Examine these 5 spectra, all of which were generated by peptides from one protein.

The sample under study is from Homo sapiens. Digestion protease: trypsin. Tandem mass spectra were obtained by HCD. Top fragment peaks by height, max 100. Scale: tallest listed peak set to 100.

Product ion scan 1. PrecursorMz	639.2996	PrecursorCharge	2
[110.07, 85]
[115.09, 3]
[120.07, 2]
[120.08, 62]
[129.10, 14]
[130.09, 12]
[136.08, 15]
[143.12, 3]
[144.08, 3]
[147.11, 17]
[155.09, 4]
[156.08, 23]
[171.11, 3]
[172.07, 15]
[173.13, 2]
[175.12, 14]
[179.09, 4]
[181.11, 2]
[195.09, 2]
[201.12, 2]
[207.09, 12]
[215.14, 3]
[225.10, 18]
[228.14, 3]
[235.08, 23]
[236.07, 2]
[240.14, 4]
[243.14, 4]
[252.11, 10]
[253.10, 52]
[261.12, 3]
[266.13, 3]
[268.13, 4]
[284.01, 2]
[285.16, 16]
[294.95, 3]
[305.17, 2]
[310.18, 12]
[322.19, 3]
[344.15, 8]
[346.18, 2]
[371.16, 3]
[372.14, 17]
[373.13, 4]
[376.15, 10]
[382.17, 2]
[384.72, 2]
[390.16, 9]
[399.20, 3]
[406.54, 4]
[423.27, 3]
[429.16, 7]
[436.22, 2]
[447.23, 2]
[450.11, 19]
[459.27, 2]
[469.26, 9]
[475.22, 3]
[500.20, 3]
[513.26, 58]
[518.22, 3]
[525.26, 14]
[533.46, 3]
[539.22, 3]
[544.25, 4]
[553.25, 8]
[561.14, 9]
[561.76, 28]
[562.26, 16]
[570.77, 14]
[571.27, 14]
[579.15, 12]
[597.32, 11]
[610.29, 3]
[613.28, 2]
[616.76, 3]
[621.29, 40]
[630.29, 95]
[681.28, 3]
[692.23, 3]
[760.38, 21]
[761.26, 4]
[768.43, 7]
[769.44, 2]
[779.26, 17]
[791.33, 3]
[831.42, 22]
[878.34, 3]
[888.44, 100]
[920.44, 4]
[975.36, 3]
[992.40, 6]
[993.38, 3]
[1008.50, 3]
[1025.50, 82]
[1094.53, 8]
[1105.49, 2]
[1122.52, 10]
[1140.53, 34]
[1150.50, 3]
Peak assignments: y(1)+ +R = 175.12 | y(2)+ +F = 322.19 | y(3)+ +F = 469.26 | y(4)+ +Q = 597.32 | y(5)+ +Y = 760.38 | y(6)+ +A = 831.42 | y(7)+ +G = 888.44 | y(8)+ +H = 1025.50 | y(8)++ = 513.26 | y(9)+ +N[Deamidated] = 1140.53 | y(9)++ = 570.77 | b(2)+ +HN[Deamidated] = 253.10 | b(3)+ +H = 390.16 | b(5)+ +GA = 518.22 | b(6)+ +Y = 681.28 | y(2)-NH3+ = 305.17 | y(9)-NH3++ = 562.26 | b(2)-H2O+ = 235.08 | b(2)-NH3+ = 236.07 | b(3)-H2O+ = 372.14 | b(3)-NH3+ = 373.13 | b(4)-H2O+ = 429.16 | b(5)-H2O+ = 500.20 | b(7)-H2O+ = 791.33 | a(2)+ = 225.10 | prec-H2O++ = 630.29 | int HG = 195.09 | int HGA = 266.13 | imm. H = 110.07 | imm. F = 120.08 | imm. Y = 136.08 | y(9)++ iso1 = 571.27
First choice: HN[Deamidated]HGAYQFFR, 0.99

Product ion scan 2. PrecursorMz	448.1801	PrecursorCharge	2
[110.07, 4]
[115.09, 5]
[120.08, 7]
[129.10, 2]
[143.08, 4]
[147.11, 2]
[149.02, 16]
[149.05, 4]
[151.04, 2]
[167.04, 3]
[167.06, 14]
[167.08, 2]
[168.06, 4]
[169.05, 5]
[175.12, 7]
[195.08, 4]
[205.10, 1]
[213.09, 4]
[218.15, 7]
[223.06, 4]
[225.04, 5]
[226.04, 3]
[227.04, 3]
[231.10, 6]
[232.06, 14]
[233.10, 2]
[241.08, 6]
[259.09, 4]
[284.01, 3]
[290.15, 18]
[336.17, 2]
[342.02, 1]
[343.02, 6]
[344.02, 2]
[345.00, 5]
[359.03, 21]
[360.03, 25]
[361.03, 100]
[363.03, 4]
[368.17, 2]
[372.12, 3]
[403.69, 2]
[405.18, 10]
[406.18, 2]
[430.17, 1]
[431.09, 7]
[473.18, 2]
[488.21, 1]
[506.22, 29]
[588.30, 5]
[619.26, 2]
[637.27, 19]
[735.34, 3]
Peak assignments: y(1)+ +R = 175.12 | y(2)+ +D = 290.15 | y(3)+ +D = 405.18 | y(4)+ +T = 506.22 | y(5)+ +M = 637.27 | b(2)+ +EE = 259.09 | y(4)-H2O+ = 488.21 | y(5)-H2O+ = 619.26 | b(2)-H2O+ = 241.08 | b(3)-H2O+ = 372.12 | b(4)-H2O+ = 473.18 | a(2)+ = 231.10
First choice: EEMTDDR, 0.99

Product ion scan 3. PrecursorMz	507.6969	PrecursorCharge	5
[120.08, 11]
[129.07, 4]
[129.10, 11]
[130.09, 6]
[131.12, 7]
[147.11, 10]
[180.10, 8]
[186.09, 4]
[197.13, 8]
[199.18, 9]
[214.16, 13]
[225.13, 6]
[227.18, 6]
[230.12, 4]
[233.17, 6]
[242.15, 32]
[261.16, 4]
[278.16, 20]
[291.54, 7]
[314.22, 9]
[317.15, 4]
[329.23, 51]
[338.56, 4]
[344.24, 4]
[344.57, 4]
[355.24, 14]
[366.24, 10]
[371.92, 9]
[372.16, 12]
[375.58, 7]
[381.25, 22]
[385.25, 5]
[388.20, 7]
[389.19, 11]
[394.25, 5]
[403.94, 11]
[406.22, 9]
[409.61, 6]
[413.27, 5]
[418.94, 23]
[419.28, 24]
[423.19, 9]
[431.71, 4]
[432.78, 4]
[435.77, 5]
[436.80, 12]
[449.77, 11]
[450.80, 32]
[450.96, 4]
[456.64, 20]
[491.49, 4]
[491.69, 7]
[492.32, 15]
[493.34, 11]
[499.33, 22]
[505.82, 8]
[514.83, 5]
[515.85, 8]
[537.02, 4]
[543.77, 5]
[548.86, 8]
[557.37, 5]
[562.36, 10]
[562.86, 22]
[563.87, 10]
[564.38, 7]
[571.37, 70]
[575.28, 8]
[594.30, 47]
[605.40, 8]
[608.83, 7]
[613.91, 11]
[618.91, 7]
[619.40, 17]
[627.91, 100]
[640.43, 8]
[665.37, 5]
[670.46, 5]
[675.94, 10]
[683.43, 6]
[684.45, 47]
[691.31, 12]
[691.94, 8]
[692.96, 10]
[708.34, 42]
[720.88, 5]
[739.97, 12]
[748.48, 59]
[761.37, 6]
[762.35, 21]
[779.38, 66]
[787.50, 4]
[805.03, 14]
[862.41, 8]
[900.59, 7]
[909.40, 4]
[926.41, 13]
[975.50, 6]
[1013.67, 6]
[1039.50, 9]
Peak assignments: y(1)+ +K = 147.11 | y(2)+ +M = 278.16 | y(3)+ +Q = 406.22 | y(5)+ +ST = 594.30 | y(6)+ +N = 708.34 | y(7)+ +A = 779.38 | y(8)+ +M[Oxidation] = 926.41 | y(9)+ +L = 1039.50 | b(6)+ = 640.43 | b(7)+ +F = 787.50 | b(7)++ = 394.25 | b(8)+ +L = 900.59 | b(8)++ = 450.80 | b(9)+ +I = 1013.67 | b(9)+++ = 338.56 | b(10)++ +Q = 571.37 | b(10)+++ = 381.25 | b(11)++ +I = 627.91 | b(11)+++ = 418.94 | b(12)++ +L = 684.45 | b(12)+++ = 456.64 | b(13)++ +Q = 748.48 | b(13)+++ = 499.33 | b(14)++ +L = 805.03 | b(14)+++ = 537.02 | y(1)-H2O+ = 129.10 | y(1)-NH3+ = 130.09 | y(3)-H2O+ = 388.20 | y(3)-NH3+ = 389.19 | y(6)-NH3+ = 691.31 | y(7)-H2O+ = 761.37 | y(7)-NH3+ = 762.35 | y(8)-CH4SO+ = 862.41 | y(9)-CH4SO+ = 975.50 | y(10)-H2O++ = 575.28 | b(7)-H2O++ = 385.25 | b(10)-H2O++ = 562.36 | b(10)-NH3++ = 562.86 | b(11)-H2O++ = 618.91 | b(11)-NH3++ = 619.40 | b(12)-NH3++ = 675.94 | b(13)-NH3++ = 739.97 | int AN = 186.09 | int LI-CO = 199.18 | int IQ-CO = 214.16 | int LI = 227.18 | int TQ = 230.12 | int IQ = 242.15 | int STQ = 317.15 | int LIQ = 355.24 | imm. F = 120.08 | b(11)+++ iso1 = 419.28
First choice: RKGLGKFLIQILQLM[Oxidation]ANSTQMK, 0.99

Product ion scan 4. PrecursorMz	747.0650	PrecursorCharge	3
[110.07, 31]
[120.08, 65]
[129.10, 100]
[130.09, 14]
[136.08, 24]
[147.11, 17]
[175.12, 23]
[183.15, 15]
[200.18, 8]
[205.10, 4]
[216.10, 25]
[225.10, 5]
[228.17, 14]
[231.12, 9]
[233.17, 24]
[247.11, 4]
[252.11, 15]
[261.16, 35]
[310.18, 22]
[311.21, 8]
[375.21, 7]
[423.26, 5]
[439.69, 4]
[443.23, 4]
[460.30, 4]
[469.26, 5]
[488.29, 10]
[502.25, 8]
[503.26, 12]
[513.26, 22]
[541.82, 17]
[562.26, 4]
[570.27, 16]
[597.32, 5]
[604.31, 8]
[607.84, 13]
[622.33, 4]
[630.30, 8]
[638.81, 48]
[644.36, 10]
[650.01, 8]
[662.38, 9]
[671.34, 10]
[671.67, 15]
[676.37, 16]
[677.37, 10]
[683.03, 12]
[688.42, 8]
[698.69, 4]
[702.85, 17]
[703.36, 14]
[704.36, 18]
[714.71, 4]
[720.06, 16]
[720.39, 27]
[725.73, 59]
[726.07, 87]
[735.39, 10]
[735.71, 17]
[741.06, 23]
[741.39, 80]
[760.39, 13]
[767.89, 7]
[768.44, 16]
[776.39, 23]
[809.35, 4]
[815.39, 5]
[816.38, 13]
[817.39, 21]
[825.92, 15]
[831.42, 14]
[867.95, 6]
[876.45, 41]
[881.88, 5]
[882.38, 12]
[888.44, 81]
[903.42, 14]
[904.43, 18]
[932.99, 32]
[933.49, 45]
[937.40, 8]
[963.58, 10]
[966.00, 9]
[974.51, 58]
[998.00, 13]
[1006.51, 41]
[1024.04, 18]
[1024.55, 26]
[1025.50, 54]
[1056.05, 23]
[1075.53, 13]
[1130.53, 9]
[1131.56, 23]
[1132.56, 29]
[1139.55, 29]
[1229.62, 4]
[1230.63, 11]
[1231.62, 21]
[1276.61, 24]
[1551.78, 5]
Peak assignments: y(1)+ +R = 175.12 | y(3)+ +FF = 469.26 | y(4)+ +Q = 597.32 | y(5)+ +Y = 760.39 | y(6)+ +A = 831.42 | y(7)+ +G = 888.44 | y(8)+ +H = 1025.50 | y(8)++ = 513.26 | y(9)+ +N = 1139.55 | y(9)++ = 570.27 | y(10)+ +H = 1276.61 | y(10)++ = 638.81 | y(11)++ +K = 702.85 | y(12)+ +F = 1551.78 | y(12)++ = 776.39 | y(13)++ +V = 825.92 | y(14)++ +T = 876.45 | y(15)++ +L = 932.99 | y(15)+++ = 622.33 | y(16)++ +M[Oxidation] = 1006.51 | y(16)+++ = 671.34 | y(17)++ +V = 1056.05 | y(17)+++ = 704.36 | b(2)+ +KV = 228.17 | b(3)+ +M[Oxidation] = 375.21 | b(4)+ +L = 488.29 | b(6)+ +TV = 688.42 | b(8)+ +FK = 963.58 | b(10)++ +HN = 607.84 | b(11)++ +H = 676.37 | y(10)-NH3++ = 630.30 | y(12)-NH3++ = 767.89 | y(14)-NH3++ = 867.95 | y(16)-CH4SO++ = 974.51 | y(16)-NH3++ = 998.00 | b(3)-CH4SO+ = 311.21 | b(9)-H2O++ = 541.82 | b(17)-H2O++ = 1024.04 | a(2)+ = 200.18 | a(4)+ = 460.30 | prec-CH4SO+++ = 725.73 | prec-H2O+++ = 741.06 | prec-NH3+++ = 741.39 | int VM[Oxidation] = 247.11 | int HN = 252.11 | imm. H = 110.07 | imm. F = 120.08 | imm. Y = 136.08 | prec-CH4SO+++ iso1 = 726.07 | y(15)++ iso1 = 933.49 | b(17)-H2O++ iso1 = 1024.55
First choice: KVM[Oxidation]LTVFKHNHGAYQFFR, 0.99

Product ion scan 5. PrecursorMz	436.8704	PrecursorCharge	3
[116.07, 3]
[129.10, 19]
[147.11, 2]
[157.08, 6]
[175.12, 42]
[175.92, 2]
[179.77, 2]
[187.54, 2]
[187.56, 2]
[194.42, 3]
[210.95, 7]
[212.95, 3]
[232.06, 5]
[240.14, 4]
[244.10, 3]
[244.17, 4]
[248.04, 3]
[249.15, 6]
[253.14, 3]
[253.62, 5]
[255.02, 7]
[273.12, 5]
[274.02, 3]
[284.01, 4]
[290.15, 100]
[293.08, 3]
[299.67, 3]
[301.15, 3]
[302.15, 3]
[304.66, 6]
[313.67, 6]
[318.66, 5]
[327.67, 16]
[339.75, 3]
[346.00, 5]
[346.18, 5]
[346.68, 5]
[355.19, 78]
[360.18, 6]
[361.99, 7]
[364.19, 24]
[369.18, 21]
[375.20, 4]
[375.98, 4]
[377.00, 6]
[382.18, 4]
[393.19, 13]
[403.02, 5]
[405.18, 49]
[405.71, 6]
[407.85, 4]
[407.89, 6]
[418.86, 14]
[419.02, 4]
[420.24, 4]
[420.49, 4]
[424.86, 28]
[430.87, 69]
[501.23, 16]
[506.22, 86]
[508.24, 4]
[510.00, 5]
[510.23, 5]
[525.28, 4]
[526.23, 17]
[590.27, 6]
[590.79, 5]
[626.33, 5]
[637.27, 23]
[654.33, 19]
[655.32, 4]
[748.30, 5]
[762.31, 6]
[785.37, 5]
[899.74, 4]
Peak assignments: y(1)+ +R = 175.12 | y(2)+ +D = 290.15 | y(3)+ +D = 405.18 | y(4)+ +T = 506.22 | y(4)++ = 253.62 | y(5)+ +M = 637.27 | y(8)++ +REE = 526.23 | y(9)++ +K = 590.27 | b(8)++ = 510.23 | y(2)-NH3+ = 273.12 | y(6)-H2O+ = 748.30 | b(4)-H2O+ = 525.28 | b(5)-H2O+ = 654.33 | b(5)-H2O++ = 327.67 | b(6)-H2O+ = 785.37 | b(6)-H2O++ = 393.19 | b(8)-H2O++ = 501.23 | prec-H2O+++ = 430.87
First choice: EKREEMTDDR, 0.99

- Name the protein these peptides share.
  N-alpha-acetyltransferase 40 (NAA40, Q86UY6).

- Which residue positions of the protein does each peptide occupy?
  EKREEMTDDR (96-105), EEMTDDR (99-105), RKGLGKFLIQILQLMANSTQMK (148-169), KVMLTVFKHNHGAYQFFR (170-187), HNHGAYQFFR (178-187).

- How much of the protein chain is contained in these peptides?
  Covered: 50 of 237 residues = 21%.